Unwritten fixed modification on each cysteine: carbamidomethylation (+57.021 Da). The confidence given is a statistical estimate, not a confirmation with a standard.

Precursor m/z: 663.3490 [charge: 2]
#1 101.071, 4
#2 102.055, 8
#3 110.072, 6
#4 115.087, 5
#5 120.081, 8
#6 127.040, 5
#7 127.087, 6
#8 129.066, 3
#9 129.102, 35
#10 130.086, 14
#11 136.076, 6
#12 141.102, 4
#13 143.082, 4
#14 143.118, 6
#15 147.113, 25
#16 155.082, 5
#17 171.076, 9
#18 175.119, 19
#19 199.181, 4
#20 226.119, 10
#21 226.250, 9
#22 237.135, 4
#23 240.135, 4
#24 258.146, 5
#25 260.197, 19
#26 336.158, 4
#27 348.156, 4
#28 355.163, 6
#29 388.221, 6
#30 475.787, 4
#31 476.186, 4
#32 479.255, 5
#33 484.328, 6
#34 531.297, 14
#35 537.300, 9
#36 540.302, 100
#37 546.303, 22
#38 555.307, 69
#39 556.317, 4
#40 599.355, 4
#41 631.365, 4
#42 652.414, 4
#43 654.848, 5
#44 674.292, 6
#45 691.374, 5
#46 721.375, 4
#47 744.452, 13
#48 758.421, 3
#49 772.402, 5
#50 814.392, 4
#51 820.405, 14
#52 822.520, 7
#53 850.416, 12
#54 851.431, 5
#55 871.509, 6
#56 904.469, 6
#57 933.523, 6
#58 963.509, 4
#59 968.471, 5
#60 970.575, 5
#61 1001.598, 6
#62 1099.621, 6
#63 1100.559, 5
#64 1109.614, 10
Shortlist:
  VHNEGLPAPIVR plus an aluminium ion in place of three protons (+23.958 Da), site not determined (confidence 0.40)
Neutral mass: 1324.683 Da
Identified fragments: 175.119 [y1], 822.520 [y8], 110.072 [immonium H], 484.328 [y4], 479.255 [y9-H2O 2+], 652.414 [y6], 237.135 [b2]

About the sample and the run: The protease used was trypsin. The instrument in this experiment was Orbitrap Exploris 480.